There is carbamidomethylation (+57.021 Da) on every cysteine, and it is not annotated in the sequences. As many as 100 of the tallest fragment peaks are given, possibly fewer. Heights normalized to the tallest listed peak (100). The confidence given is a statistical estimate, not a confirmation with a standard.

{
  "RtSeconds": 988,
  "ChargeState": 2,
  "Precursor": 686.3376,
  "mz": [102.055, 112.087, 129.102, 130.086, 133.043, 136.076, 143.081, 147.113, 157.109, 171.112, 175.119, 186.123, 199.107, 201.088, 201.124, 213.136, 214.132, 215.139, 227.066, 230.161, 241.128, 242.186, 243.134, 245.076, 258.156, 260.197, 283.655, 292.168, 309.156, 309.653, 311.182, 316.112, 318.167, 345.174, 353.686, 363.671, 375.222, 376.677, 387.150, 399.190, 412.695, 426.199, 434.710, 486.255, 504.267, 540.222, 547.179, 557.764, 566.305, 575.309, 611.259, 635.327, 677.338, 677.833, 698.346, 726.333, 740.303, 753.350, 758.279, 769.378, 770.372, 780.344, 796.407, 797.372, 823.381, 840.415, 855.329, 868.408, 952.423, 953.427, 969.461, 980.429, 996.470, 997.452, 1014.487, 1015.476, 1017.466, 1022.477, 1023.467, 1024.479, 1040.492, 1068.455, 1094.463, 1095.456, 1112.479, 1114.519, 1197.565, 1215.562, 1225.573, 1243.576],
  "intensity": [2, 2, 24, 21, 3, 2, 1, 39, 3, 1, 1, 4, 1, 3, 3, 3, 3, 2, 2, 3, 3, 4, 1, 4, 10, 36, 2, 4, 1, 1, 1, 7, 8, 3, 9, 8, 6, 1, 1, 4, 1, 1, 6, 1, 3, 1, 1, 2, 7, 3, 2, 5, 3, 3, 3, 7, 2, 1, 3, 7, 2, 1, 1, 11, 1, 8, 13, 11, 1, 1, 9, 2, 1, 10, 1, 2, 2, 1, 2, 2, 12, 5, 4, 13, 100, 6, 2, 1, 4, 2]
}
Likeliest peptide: RTPPNCAAEDIK (confidence 99%)
Elemental formula: C56H94N18O20S | Calculated mass: 1370.6612 Da | Mass error: -0.4 ppm | Intensity explained: 78% | Neutral mass: 1370.661 Da | Order not shown by the fragments: P4-N5
Annotation:
ion	m/z
b10	1112.479
y1	147.113
y2	260.197
y1-H2O	129.102
y1-NH3	130.086
b10-NH3	1095.456
b7	797.372
b8	868.408
b9	997.452
b2	258.156
a9	969.461
a8	840.415
b6 2+	363.671
b5	566.305
b6	726.333
AED internal	316.112
a7	769.378
b8 2+	434.710
y3	375.222
y10	1114.519
b11	1225.573
b7 2+	399.190
y2-H2O	242.186
ED internal	245.076
b10-H2O	1094.463
AE internal	201.088
a2	230.161
y5	575.309
y4	504.267
precursor-H2O 2+ iso1	677.833
imm(C(cam))	133.043
b2-NH3	241.128
precursor-H2O 2+	677.338
ED-H2O internal	227.066
imm(R-NH3)	112.087
b9-NH3	980.429
imm(E)	102.055
y9	1017.466
y10 2+	557.764
y11-H2O	1197.565
PPNCAA internal	611.259
AAED internal	387.150
b8-NH3 2+	426.199
TP internal	199.107
y4-H2O	486.255
b7-NH3	780.344
TP-CO internal	171.112
PPNCA internal	540.222
AA internal	143.081
PPN internal	309.156
y11	1215.562

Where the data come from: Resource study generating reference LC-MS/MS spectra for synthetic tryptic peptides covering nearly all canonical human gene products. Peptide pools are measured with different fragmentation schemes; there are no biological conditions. Sample conditions: run type: standard. Fragmentation | HCD. These are synthetic peptides, not a digest.